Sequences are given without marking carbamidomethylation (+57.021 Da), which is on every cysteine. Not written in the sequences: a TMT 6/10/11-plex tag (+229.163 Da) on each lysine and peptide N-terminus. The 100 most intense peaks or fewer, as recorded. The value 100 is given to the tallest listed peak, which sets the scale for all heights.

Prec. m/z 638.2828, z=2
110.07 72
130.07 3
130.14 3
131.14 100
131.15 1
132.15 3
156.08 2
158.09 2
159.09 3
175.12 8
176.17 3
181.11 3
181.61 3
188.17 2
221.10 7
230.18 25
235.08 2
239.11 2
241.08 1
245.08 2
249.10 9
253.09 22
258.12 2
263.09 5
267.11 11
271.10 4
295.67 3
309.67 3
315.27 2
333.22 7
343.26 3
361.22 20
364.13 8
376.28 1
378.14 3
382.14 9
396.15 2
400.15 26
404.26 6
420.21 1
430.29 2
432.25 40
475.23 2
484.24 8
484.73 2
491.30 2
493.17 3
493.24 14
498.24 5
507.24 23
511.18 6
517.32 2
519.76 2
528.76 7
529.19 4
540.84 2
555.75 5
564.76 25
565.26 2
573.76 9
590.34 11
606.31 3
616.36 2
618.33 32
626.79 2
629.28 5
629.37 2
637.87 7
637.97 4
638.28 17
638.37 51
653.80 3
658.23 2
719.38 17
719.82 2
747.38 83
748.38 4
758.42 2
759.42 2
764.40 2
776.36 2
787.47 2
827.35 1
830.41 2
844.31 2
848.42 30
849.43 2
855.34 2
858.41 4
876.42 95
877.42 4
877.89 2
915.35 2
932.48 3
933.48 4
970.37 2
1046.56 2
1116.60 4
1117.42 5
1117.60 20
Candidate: MAWEEHDE (prob. 99%)
Chemical formula: C52[13C]4H79N12[15N]O19S; Monoisotopic mass: 1274.5440 Da; Precursor error: +5.5 ppm; Share of listed intensity explained: 73%; Backbone bonds with an ion: 7 of 7; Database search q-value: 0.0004; Taxon: Escherichia coli; Neutral mass: 1274.551 Da; Residues the ladder does not order: none
Fragment ions: 110.07 [imm. H] | 130.14 [reporter ion] | 131.14 [reporter ion] | 131.15 [reporter ion] | 132.15 [reporter ion 13C] | 159.09 [imm. W] | 239.11 [internal-EH-CO] | 245.08 [y2-H2O+] | 249.10 [internal-EH-H2O] | 253.09 [internal-HD] | 258.12 [internal-AW] | 263.09 [y2+] | 267.11 [internal-EH] | 333.22 [a1+] | 361.22 [b1+] | 378.14 [internal-EEH-H2O] | 382.14 [y3-H2O+] | 396.15 [internal-EEH] | 400.15 [y3+] | 404.26 [a2+] | 432.25 [b2+] | 498.24 [b6-H2O++] | 507.24 [b6++] | 511.18 [y4-H2O+] | 529.19 [y4+] | 555.75 [b7-H2O++] | 564.76 [b7++] | 565.26 [b7++ 13C] | 590.34 [a3+] | 618.33 [b3+] | 629.28 [precursor-H2O++] | 638.28 [precursor++] | 658.23 [y5+] | 719.38 [a4+] | 747.38 [b4+] | 748.38 [b4+ 13C] | 844.31 [y6+] | 848.42 [a5+] | 849.43 [a5+ 13C] | 858.41 [b5-H2O+] | 876.42 [b5+] | 877.42 [b5+ 13C] | 915.35 [y7+]

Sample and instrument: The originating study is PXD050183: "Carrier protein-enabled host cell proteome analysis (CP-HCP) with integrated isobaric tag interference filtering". The sample under study is from Escherichia coli. Sample conditions: strain: DH5-alpha; material: cell lysate digest; medium: LB broth. Digested with trypsin. Acquired on Orbitrap Fusion with HCD.